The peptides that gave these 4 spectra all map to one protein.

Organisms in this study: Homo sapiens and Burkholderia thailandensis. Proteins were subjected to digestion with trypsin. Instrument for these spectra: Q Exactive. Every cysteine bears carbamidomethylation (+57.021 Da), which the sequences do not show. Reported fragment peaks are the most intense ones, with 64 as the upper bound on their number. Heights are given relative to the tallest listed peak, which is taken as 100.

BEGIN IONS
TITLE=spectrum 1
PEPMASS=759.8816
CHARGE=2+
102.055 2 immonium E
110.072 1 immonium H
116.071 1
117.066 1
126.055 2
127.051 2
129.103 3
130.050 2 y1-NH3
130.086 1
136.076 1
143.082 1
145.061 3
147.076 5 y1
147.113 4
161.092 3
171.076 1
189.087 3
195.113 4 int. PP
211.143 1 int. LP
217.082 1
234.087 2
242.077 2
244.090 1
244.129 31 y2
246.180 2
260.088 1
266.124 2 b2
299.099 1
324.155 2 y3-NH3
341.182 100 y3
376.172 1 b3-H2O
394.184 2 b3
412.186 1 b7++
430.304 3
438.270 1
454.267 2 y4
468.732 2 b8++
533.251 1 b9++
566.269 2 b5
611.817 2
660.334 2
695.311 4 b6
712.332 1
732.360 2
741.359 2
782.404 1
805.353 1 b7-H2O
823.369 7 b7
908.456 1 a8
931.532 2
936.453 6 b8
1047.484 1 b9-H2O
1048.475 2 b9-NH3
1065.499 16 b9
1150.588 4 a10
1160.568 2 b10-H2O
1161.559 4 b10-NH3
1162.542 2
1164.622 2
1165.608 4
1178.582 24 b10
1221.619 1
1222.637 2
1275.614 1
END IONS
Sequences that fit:
1) HQQTAEQIELPPQ (99%)

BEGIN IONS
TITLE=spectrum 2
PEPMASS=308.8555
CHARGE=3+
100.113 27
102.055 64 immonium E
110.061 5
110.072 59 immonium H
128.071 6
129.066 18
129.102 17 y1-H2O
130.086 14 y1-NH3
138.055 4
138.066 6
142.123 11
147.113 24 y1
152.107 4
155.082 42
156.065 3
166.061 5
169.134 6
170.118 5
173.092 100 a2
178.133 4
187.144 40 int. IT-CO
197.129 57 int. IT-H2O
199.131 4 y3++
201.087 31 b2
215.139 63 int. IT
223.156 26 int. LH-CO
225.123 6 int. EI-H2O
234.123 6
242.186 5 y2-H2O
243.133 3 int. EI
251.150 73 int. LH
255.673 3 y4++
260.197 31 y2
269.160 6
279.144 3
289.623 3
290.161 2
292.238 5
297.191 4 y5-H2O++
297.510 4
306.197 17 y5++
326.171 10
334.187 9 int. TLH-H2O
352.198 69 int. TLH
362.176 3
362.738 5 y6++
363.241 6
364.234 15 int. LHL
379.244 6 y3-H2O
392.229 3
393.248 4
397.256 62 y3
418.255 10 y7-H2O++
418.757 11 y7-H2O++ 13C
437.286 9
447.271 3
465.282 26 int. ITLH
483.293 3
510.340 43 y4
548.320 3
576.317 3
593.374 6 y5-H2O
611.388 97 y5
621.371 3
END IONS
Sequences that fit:
1) AEITLHLK (99%)

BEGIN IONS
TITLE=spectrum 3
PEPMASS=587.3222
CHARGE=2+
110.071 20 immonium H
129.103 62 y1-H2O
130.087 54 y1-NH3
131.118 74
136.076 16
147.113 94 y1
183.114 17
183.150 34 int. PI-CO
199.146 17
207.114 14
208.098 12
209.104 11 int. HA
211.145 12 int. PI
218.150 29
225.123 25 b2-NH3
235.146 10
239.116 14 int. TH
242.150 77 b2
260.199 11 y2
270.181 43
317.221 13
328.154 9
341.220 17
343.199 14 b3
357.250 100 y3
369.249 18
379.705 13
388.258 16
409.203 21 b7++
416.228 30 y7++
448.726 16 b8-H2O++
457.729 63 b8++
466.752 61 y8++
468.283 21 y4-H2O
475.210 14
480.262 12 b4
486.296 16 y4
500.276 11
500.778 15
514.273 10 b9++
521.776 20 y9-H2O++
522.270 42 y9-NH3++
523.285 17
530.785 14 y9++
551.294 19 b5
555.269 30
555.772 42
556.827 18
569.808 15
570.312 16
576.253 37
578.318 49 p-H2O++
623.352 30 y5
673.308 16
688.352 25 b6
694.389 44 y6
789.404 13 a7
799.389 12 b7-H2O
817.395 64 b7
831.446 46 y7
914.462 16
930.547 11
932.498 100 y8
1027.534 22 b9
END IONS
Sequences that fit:
1) LQTHAHEPIK (99%)

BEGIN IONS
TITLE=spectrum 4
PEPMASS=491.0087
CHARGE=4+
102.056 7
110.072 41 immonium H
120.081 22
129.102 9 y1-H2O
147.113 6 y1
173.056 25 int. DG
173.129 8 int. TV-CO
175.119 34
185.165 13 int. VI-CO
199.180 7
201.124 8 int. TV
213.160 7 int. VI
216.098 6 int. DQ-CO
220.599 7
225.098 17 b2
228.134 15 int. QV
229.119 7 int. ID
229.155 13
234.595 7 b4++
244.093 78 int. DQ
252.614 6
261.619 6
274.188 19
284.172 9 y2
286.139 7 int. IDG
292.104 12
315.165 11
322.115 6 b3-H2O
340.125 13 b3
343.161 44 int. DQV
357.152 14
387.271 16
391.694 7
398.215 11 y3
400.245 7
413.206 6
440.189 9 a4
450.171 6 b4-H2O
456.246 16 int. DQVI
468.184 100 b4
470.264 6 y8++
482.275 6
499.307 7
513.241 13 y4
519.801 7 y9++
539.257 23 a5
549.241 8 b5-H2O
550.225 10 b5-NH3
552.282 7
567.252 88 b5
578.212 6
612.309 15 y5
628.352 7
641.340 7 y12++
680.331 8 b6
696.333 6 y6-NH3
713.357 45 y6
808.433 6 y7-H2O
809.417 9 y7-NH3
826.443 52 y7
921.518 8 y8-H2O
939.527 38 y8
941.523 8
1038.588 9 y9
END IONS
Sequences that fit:
1) HSDQVIDGAVILTVDNHK (99%)

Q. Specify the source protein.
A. Ribosome hibernation promoting factor (raiA, A0AAW9D015, Burkholderia thailandensis).

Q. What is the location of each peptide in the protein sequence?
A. HSDQVIDGAVILTVDNHK (30-47), AEITLHLK (55-62), LQTHAHEPIK (97-106), HQQTAEQIELPPQ (107-119).

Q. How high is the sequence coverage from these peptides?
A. Of 119 residues, they cover 49 (41%).